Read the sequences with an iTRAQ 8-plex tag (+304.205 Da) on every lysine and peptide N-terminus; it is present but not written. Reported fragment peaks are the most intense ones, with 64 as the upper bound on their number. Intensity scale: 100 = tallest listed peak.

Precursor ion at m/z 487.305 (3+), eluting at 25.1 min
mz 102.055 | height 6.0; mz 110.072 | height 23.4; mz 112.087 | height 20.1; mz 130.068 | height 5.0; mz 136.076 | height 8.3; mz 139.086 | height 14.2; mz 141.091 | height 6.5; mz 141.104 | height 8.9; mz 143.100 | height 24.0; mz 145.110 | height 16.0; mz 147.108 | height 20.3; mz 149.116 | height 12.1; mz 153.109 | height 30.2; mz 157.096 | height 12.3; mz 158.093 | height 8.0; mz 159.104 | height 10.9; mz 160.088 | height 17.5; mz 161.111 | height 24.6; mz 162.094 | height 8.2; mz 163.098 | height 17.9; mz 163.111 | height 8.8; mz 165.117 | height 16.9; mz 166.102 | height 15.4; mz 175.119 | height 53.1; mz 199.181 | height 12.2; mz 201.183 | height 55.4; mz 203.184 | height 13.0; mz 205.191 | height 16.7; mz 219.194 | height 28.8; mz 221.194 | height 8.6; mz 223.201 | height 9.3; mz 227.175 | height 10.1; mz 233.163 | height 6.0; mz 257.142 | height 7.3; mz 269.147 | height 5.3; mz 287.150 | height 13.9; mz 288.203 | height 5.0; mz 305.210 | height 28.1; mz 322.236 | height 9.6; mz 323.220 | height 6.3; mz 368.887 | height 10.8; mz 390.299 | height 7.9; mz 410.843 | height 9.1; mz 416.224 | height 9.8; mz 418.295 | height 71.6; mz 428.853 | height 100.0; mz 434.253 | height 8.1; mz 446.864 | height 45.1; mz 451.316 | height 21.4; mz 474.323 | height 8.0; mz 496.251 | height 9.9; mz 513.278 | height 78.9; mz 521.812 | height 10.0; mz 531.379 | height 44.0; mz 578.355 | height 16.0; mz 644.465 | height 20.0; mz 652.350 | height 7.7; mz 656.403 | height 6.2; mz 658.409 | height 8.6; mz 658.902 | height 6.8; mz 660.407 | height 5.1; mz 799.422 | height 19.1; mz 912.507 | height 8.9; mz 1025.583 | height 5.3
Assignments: 175.119 y1 +R | 416.224 y4 +GPS | 513.278 y5 +P | 257.142 y5²⁺ | 521.812 y9²⁺ | 418.295 b1 +I | 531.379 b2 +L | 644.465 b3 +L | 474.323 b5²⁺ +FR | 158.093 y1-NH3 | 496.251 y5-NH3 | 652.350 y6-NH3 | 799.422 y7-NH3 | 912.507 y8-NH3 | 1025.583 y9-NH3 | 390.299 a1 | 112.087 imm R-NH3 | 305.210 tag ion
Peptide call: ILLFRPGPSR (99%)
Share of listed intensity explained: 36%; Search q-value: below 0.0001; Protein: Glucosamine-6-phosphate isomerase (A0A3Q1GBA9); Position in protein: 24-33; Organism: Acanthochromis polyacanthus; Precursor neutral mass: 1458.893 Da; Residues whose order the peaks leave open: F4-R5, G7-S9

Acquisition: Sample origin: Acanthochromis polyacanthus. Recorded for this sample: material: whole brain; time: juvenile, 5 weeks old; extract: protein, tryptic peptides, SCX fractionated; mixed channels: control and elevated CO2 (short-term, long-term, inter-generational) for sensitive and tolerant parental phenotypes. Cleavage enzyme: trypsin. Acquisition instrument: Q Exactive HF.